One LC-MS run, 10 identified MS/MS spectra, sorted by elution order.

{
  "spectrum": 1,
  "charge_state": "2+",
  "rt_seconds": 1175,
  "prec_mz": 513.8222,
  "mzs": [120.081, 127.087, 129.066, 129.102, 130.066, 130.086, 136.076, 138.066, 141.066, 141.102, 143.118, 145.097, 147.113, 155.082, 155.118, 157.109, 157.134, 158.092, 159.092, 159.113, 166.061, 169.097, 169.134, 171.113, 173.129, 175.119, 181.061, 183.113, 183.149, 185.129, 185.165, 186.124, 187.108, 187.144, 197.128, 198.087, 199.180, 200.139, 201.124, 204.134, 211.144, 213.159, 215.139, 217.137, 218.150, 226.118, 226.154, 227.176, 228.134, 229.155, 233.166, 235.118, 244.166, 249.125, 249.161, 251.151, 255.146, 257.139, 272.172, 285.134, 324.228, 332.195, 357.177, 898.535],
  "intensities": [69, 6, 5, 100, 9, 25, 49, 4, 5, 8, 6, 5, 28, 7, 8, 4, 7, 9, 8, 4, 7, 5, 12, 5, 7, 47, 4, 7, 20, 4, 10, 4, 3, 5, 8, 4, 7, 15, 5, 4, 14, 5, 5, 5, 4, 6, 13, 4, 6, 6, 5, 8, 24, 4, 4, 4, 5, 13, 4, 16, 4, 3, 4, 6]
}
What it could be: {"KPLIIMSPK": "90%"}
Share of listed intensity explained: 28%
Interpreted peaks: 129.102 = y1-H2O, 130.086 = y1-NH3, 147.113 = y1, 218.150 = b4-NH3^2, 226.154 = b2, 244.166 = y2, 898.535 = y8

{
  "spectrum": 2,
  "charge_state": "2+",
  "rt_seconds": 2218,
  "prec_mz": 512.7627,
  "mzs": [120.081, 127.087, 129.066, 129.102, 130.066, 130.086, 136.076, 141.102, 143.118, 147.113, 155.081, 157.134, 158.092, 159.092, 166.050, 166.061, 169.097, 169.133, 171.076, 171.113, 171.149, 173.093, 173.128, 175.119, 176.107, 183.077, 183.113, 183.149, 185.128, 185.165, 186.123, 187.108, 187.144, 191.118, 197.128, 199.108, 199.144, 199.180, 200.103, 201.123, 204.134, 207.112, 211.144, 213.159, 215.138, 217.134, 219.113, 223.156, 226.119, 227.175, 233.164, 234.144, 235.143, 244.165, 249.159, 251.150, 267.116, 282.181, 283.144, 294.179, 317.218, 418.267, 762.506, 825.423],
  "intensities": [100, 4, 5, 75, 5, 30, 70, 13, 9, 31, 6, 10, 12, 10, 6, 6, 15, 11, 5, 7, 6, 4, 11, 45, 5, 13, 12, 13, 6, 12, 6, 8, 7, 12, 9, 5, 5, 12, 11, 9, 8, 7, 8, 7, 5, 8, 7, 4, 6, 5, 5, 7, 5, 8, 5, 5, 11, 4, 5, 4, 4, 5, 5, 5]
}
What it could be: {"AQMFETGIK": "90%"}
Share of listed intensity explained: 36% | Protein: ATP synthase subunit beta (atpD, R4YVN3)
Interpreted peaks: 120.081 = immonium F, 129.102 = y1-H2O, 130.086 = y1-NH3, 147.113 = y1, 183.077 = b2-NH3, 200.103 = b2, 201.123 = y4-NH3^2, 317.218 = y3, 418.267 = y4, 825.423 = y7

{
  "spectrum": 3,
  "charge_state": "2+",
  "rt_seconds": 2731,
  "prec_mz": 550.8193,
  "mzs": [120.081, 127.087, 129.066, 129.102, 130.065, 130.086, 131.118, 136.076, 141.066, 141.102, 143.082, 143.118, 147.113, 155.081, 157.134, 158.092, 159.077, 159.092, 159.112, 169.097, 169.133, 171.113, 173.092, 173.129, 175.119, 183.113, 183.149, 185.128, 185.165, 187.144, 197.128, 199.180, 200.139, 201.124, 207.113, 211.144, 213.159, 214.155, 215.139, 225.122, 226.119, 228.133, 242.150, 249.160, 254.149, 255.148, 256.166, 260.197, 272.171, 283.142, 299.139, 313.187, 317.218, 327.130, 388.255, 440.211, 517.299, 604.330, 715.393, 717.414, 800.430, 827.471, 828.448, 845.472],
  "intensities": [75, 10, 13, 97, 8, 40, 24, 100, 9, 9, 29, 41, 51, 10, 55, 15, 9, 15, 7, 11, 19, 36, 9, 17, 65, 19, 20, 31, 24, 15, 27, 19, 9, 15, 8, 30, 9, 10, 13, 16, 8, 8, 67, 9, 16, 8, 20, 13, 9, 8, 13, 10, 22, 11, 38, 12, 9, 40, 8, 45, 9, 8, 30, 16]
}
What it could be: {"AAIQLSEAGLK": "85%", "AALQLSEAGLK": "15%"}
I/L variants: identical fragment masses.
Share of listed intensity explained: 36%
Interpreted peaks for the first candidate: 129.102 = y1-H2O, 130.086 = y1-NH3, 143.082 = b2, 147.113 = y1, 242.150 = int. AGL, 256.166 = b3, 260.197 = y2, 313.187 = int. AIQ, 317.218 = y3, 388.255 = y4, 517.299 = y5, 604.330 = y6, 717.414 = y7, 828.448 = y8-NH3, 845.472 = y8

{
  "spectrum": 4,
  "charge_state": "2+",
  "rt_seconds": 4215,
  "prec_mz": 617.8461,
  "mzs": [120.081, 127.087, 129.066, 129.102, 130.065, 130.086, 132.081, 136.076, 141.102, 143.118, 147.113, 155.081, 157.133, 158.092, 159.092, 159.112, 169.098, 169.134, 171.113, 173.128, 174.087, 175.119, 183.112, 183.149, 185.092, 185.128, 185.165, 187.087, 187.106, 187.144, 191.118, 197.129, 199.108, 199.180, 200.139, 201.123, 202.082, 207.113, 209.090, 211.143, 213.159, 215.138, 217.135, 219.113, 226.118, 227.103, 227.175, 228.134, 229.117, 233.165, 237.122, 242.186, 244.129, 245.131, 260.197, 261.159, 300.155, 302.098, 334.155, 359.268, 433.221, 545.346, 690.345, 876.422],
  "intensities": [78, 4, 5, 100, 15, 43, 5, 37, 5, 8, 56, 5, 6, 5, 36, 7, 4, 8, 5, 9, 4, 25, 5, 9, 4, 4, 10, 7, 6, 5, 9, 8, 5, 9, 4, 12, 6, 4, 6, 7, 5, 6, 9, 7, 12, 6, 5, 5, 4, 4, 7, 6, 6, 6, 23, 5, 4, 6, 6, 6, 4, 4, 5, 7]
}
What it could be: {"KDGELFWVIK": "99%"}
Share of listed intensity explained: 54%
Interpreted peaks: 120.081 = immonium F, 129.102 = y1-H2O, 130.086 = y1-NH3, 147.113 = y1, 159.092 = immonium W, 226.118 = b2-H2O, 227.103 = b2-NH3, 242.186 = y2-H2O, 244.129 = b2, 260.197 = y2, 300.155 = int. GEL, 302.098 = int. DGE, 359.268 = y3, 433.221 = int. FWV, 545.346 = y4, 690.345 = b6, 876.422 = b7

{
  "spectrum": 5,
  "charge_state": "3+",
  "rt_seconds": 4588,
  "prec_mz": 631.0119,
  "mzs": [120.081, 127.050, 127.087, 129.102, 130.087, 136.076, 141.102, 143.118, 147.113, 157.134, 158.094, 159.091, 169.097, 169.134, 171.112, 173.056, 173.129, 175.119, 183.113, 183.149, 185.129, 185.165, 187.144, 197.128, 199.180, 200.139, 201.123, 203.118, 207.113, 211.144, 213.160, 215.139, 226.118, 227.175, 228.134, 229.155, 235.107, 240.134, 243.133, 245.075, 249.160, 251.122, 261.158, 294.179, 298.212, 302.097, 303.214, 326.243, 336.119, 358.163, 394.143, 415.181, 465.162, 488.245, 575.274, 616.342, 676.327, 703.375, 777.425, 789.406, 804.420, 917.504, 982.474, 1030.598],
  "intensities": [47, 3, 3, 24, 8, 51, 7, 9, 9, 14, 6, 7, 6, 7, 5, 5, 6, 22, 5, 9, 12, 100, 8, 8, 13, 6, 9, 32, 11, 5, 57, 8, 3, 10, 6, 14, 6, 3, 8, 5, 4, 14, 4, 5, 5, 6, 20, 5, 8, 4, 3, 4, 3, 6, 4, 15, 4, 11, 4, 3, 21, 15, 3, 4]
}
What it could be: {"VLLAYGDELLTSPTDRK": "99%"}
Share of listed intensity explained: 64%
Interpreted peaks: 129.102 = y1-H2O, 130.087 = y1-NH3, 136.076 = immonium Y, 147.113 = y1, 157.134 = int. LA-CO, 173.056 = int. GD, 185.129 = int. LA, 185.165 = a2, 187.144 = int. LT-CO, 197.128 = int. LT-H2O, 199.180 = int. LL-CO, 207.113 = int. AY-CO, 213.160 = b2, 215.139 = int. LT, 227.175 = int. LL, 235.107 = int. AY, 243.133 = int. EL, 245.075 = int. DE, 298.212 = int. LLA, 302.097 = int. GDE, 303.214 = y2, 326.243 = b3, 336.119 = int. YGD, 358.163 = int. DEL, 415.181 = int. GDEL, 465.162 = int. YGDE, 616.342 = y5, 703.375 = y6, 804.420 = y7, 917.504 = y8, 1030.598 = y9

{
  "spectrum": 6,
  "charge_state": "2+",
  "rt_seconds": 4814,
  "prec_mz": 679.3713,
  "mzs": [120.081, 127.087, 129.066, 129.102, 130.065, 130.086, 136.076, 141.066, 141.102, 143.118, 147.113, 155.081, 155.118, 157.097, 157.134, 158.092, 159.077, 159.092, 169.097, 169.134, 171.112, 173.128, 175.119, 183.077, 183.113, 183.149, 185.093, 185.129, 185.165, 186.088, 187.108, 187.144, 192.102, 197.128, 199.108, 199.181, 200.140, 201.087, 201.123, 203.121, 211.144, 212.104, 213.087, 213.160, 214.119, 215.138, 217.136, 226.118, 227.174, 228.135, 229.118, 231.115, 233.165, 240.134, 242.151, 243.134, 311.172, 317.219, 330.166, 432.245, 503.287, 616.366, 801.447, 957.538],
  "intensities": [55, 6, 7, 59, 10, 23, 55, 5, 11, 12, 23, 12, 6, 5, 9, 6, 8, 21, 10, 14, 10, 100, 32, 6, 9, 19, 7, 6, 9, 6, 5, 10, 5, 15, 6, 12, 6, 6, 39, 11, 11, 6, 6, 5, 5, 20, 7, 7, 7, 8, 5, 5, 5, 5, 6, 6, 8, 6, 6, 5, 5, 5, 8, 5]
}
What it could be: {"SLEAGVNALADAVK": "99%"}
Share of listed intensity explained: 36% | Protein: Chaperonin GroEL (groEL, R4YZL1)
Interpreted peaks: 129.102 = y1-H2O, 130.086 = y1-NH3, 147.113 = y1, 173.128 = a2, 183.113 = b2-H2O, 201.123 = b2, 228.135 = int. AGV, 317.219 = y3, 330.166 = b3, 432.245 = y4, 503.287 = y5, 616.366 = y6, 801.447 = y8, 957.538 = y10

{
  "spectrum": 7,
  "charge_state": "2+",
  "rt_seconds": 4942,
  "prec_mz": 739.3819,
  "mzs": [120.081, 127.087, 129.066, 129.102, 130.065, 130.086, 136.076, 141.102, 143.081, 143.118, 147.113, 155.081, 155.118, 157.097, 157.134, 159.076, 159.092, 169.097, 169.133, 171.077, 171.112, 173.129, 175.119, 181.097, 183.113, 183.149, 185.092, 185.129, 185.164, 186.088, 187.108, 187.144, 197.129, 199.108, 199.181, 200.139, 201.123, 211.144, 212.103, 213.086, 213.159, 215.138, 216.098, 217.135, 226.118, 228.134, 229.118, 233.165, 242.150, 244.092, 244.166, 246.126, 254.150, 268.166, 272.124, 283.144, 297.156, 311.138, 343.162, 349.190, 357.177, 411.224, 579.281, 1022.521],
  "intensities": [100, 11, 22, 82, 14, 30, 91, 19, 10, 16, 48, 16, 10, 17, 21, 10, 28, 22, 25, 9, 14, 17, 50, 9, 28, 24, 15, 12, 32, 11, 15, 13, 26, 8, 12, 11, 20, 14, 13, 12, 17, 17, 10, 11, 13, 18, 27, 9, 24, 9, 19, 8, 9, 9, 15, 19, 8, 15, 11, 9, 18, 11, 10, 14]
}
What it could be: {"GALDVGATTITEAMK": "90%"}
Share of listed intensity explained: 20%
Interpreted peaks: 129.066 = b2, 129.102 = y1-H2O, 130.086 = y1-NH3, 147.113 = y1, 242.150 = b3, 349.190 = y3, 357.177 = b4, 579.281 = y5, 1022.521 = y10

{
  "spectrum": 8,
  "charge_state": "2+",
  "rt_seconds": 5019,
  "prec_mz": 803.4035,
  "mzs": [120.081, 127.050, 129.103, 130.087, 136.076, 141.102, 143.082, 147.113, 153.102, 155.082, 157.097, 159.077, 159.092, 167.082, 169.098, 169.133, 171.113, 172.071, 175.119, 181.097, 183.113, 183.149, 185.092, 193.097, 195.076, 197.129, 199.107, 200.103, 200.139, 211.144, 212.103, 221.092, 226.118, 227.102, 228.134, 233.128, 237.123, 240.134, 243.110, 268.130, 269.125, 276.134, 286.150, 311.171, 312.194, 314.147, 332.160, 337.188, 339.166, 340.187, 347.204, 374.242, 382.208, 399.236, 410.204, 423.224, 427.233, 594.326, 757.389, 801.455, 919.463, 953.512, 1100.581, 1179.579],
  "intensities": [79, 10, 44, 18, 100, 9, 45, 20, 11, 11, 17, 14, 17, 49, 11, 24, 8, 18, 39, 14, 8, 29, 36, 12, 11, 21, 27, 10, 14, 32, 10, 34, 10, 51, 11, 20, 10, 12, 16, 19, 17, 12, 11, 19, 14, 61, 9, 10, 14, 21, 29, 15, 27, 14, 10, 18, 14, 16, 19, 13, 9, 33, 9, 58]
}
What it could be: {"YGTPSFPVYGYNLK": "99%"}
Share of listed intensity explained: 29% | Protein: Propionate--CoA ligase (E4Q23_07185, A0ABX1TY09)
Interpreted peaks: 120.081 = immonium F, 129.103 = y1-H2O, 130.087 = y1-NH3, 136.076 = immonium Y, 147.113 = y1, 193.097 = a2, 221.092 = b2, 332.160 = int. PSF, 374.242 = y3, 594.326 = y5, 757.389 = y6, 953.512 = y8, 1100.581 = y9

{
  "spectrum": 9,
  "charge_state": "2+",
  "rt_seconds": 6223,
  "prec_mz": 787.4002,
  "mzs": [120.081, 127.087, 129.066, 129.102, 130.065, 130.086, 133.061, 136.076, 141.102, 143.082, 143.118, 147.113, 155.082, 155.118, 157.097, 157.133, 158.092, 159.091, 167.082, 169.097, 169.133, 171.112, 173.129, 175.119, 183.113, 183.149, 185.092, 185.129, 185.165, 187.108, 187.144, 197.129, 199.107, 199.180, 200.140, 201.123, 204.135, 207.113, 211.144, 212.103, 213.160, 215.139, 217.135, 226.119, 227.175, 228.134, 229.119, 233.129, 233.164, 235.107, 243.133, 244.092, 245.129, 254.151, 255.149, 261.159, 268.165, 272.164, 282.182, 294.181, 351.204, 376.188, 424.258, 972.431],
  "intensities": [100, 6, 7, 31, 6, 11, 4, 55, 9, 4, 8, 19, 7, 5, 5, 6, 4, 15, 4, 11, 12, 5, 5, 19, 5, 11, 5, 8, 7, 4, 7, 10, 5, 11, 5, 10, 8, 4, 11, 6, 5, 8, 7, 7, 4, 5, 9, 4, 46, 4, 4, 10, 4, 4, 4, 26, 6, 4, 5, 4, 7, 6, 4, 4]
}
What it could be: {"FLLDLGYNTGEFGK": "90%"}
Share of listed intensity explained: 54% | Protein: Arylsulfatase (E4Q23_04085, A0ABX1TS31)
Interpreted peaks: 120.081 = immonium F, 129.102 = y1-H2O, 130.086 = y1-NH3, 136.076 = immonium Y, 143.118 = int. LG-CO, 147.113 = y1, 171.112 = int. LG, 187.108 = y2-NH3, 199.180 = int. LL-CO, 201.123 = int. LD-CO, 204.135 = y2, 227.175 = int. LL, 229.119 = int. LD, 233.164 = a2, 261.159 = b2, 351.204 = y3, 972.431 = y9

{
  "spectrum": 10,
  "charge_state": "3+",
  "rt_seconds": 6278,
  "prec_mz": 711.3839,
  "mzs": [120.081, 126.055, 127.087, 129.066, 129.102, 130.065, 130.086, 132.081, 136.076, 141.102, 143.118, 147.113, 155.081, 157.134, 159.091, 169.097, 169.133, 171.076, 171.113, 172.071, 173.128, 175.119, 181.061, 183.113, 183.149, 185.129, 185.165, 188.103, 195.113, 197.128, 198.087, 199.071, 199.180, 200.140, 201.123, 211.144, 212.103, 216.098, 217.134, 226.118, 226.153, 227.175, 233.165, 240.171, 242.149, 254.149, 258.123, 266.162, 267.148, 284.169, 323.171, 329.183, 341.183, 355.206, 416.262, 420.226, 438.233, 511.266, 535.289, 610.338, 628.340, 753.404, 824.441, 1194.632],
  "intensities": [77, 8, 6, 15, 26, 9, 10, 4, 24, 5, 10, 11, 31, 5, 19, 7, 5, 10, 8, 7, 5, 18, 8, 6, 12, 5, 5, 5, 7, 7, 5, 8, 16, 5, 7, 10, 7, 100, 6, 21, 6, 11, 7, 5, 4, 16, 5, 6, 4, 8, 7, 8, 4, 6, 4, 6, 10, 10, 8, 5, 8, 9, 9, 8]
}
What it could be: {"TNLPGVWAVGDVVAGPMLAHK": "90%"}
Share of listed intensity explained: 40%
Interpreted peaks: 129.102 = y1-H2O, 130.086 = y1-NH3, 147.113 = y1, 159.091 = immonium W, 188.103 = a2, 198.087 = b2-H2O, 199.071 = b2-NH3, 216.098 = b2, 226.118 = int. AGP, 254.149 = int. PGV, 266.162 = y2-H2O, 267.148 = y2-NH3, 284.169 = y2, 329.183 = b3, 355.206 = y3, 511.266 = int. PGVWA, 610.338 = int. PGVWAV, 753.404 = y7, 824.441 = y8, 1194.632 = y12

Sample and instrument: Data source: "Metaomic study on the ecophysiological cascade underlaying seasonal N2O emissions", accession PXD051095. Experimental condition: organism: wastewater treatment plant microbial community; extract: total protein, tryptic peptides. Digestion enzyme: trypsin. For these measurements the instrument was Q Exactive Plus and fragmentation was done by HCD.